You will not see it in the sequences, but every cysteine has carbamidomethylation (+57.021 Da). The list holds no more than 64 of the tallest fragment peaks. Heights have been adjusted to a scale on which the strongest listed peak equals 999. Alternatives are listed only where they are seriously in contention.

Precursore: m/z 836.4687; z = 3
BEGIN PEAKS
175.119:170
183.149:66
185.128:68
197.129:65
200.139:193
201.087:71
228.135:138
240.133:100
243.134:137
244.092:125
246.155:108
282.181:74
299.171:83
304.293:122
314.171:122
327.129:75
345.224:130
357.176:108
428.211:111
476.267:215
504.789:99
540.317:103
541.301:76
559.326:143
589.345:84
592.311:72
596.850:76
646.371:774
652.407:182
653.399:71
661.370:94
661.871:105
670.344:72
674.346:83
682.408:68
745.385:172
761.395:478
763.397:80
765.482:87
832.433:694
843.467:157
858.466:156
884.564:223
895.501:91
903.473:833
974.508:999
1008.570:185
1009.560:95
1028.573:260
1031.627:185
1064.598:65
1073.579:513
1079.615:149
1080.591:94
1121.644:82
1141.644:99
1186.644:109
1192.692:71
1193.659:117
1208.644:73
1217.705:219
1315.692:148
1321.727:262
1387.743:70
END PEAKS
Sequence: IEKPIALENIAEIVAAADGIMVAR
Confidence: almost certain, 99%
Modifications: none
Calculated mass: 2506.3829 Da
Precursor error: +0.5 ppm
Explained intensity: 68%
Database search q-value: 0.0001
Organism: Toxoplasma gondii
Residues the ladder does not order: I1-E2, K3-A6, E8-N9
Peak identities: 175.12: y1, 185.13: int(IA), 200.14: int(NI-CO), 201.09: int(AE), 228.14: int(NI), 243.13: b2, 244.09: int(EN), 246.16: y2, 282.18: b5-H2O++, 299.17: int(NIA), 314.17: int(ALE), 345.22: y3, 357.18: int(LEN), 428.21: int(ALEN), 476.27: y4, 504.79: b9++, 589.35: y5, 596.85: b11++, 646.37: y6, 652.41: b6, 661.37: b12++, 661.87: b12++ M+1, 761.40: y7, 765.48: b7, 832.43: y8, 903.47: y9, 974.51: y10, 1008.57: b9, 1073.58: y11, 1121.64: b10, 1192.69: b11, 1315.69: y13, 1321.73: b12

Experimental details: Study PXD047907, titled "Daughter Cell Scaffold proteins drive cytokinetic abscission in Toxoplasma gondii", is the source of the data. The sample was obtained from Toxoplasma gondii GT1. The study characterises Daughter Cell Scaffold proteins (DCS1, DCS2, PP2A-B2/DCS3) needed for cytokinetic abscission in Toxoplasma gondii tachyzoites. HA-tagged auxin-degradable strains and the parental Tir1 strain were used in anti-HA co-immunoprecipitations, with input and bound fractions analysed by mass spectrometry to find interacting partners. Proteins were digested with trypsin. The peptides were measured on Q Exactive.